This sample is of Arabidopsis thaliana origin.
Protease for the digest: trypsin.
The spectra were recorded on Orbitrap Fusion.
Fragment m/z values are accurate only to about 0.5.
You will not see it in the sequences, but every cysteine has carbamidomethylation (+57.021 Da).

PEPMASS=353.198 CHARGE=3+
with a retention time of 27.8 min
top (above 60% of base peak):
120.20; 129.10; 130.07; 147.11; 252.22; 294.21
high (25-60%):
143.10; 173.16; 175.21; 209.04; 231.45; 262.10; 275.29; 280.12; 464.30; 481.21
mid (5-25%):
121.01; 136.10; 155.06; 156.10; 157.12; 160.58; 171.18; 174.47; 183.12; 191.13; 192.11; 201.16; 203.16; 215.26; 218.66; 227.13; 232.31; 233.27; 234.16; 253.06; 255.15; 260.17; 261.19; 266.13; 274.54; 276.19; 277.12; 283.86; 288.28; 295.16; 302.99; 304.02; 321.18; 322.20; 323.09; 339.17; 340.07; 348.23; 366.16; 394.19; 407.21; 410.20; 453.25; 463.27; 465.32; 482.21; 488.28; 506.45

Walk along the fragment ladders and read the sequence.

Precursor m/z 353.198, charge 3+, neutral mass 1056.572 Da.

y series, C-terminal end first, starting from the mass of water plus a proton (19.018):
y1 147.11: +128.09 = K/Q
y2 294.21: +147.10 = F
y3 407.21: +113.00 = L/I
y4 464.30: +57.09 = G
Delta (MH+ - last y): 593.28 = a stretch that the mass alone does not identify

From the N-terminus, the b series, with one proton (1.007) as its origin:
b2 143.10: +142.09 = a gap consistent with A + A
b3 280.12: +137.02 = H
b4 394.19: +114.07 = N
b5 481.21: +87.02 = S

Given the precursor mass, the b ion at 481.21 and the y ion at 464.30 break bonds that are 113.08 apart: L/I

These singly charged ions give only part of the sequence: [142.09 Da]HNSLGLF(K/Q). Each L may be isoleucine.

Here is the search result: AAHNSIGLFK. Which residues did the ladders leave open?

The gap of 142.09 is AA, calculated 142.074.
The peptide's calculated mass is 1056.572 Da.

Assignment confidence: almost certain
Peak labels:
- y1, 147.11
- y2, 294.21
- y3, 407.21
- y4, 464.30
- b2, 143.10
- b3, 280.12
- b4, 394.19
- b5, 481.21
- y1-H2O, 129.10
- b3-H2O, 262.10
- a3, 252.22
- immonium F, 120.20
- y4 iso1, 465.32
- b5 iso1, 482.21